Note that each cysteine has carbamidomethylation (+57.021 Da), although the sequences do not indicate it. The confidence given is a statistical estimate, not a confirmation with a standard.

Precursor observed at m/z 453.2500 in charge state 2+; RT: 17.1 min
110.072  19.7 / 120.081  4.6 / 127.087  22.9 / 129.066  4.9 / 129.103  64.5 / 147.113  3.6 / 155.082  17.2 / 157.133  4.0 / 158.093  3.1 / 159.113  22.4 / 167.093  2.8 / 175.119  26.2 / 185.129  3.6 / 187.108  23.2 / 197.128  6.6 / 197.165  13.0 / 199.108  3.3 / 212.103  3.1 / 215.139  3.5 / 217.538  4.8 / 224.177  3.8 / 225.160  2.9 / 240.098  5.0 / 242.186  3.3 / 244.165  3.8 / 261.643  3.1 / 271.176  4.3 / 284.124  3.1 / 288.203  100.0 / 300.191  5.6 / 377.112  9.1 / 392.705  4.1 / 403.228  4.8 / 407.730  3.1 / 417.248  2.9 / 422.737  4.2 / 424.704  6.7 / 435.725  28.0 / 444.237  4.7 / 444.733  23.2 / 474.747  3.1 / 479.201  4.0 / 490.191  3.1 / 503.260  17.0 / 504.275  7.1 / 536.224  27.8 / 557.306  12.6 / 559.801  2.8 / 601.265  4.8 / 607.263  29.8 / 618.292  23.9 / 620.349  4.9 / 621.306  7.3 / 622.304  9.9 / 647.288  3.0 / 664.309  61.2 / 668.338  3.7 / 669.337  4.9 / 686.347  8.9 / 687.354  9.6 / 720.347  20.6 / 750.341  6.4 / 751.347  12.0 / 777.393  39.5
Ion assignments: {"y1-NH3": 158.093, "y1": 175.119, "b2-H2O": 224.177, "b2-NH3": 225.160, "b2": 242.186, "y2-NH3": 271.176, "y2": 288.203, "internal CTD": 377.112, "y3": 403.228, "precursor-NH3^2": 444.733, "b4": 503.260, "y4": 504.275, "b5-NH3": 601.265, "b5": 618.292, "y5-NH3": 647.288, "y5": 664.309, "y6": 777.393}
Peptide: KICTDIR
Conf.: secure
Modified residues: only the fixed ones
Elemental formula: C37H68N12O12S
Error: +6.0 ppm
Protein's organism: Homo sapiens
Observed mass: 904.485 Da
Peptide ends: one end was not made by the enzyme

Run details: The sample was obtained from Homo sapiens. Peptides were generated by digestion with trypsin. Note that the data were acquired on Q Exactive with HCD fragmentation.